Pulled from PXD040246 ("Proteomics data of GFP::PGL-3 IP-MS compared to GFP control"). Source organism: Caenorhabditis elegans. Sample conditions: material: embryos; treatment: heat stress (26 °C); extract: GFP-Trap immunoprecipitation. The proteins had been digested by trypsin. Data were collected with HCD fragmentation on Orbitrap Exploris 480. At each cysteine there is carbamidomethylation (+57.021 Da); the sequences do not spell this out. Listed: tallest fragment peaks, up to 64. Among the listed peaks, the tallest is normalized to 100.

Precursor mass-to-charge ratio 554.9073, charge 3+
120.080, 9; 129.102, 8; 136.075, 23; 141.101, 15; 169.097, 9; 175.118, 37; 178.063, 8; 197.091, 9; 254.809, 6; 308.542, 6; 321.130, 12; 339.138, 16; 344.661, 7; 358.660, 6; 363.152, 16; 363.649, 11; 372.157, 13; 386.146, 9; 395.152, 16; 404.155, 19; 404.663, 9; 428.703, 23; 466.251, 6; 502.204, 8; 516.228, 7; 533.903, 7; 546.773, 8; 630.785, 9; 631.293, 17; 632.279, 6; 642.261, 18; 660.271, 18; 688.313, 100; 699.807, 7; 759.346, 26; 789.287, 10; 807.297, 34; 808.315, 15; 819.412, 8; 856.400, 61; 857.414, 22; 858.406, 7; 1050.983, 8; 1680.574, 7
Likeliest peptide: SNHYGTM(ox)PAGGFHDR
ID confidence: 0.99
Share of listed intensity explained: 69%
Backbone bonds with an ion: 8 of 14
Source protein: RRM domain-containing protein (CELE_H05C05.1, H2L0A8)
Species: Caenorhabditis elegans
Ions assigned:
120.080, 9 [immonium F]; 129.102, 8 [unknown]; 136.075, 23 [immonium Y]; 141.101, 15 [int. PA-CO]; 169.097, 9 [int. PA]; 175.118, 37 [y1]; 178.063, 8 [unknown]; 197.091, 9 [unknown]; 254.809, 6 [unknown]; 308.542, 6 [unknown]; 321.130, 12 [b3-H2O]; 339.138, 16 [b3]; 344.661, 7 [y6++]; 358.660, 6 [unknown]; 363.152, 16 [unknown]; 363.649, 11 [unknown]; 372.157, 13 [unknown]; 386.146, 9 [unknown]; 395.152, 16 [b7-H2O++]; 404.155, 19 [b7++]; 404.663, 9 [unknown]; 428.703, 23 [y8++]; 466.251, 6 [unknown]; 502.204, 8 [b4]; 516.228, 7 [unknown]; 533.903, 7 [unknown]; 546.773, 8 [unknown]; 630.785, 9 [unknown]; 631.293, 17 [y5]; 632.279, 6 [a6]; 642.261, 18 [b6-H2O]; 660.271, 18 [b6]; 688.313, 100 [y6]; 699.807, 7 [unknown]; 759.346, 26 [y7]; 789.287, 10 [b7-H2O]; 807.297, 34 [b7]; 808.315, 15 [unknown]; 819.412, 8 [unknown]; 856.400, 61 [y8]; 857.414, 22 [unknown]; 858.406, 7 [unknown]; 1050.983, 8 [unknown]; 1680.574, 7 [unknown]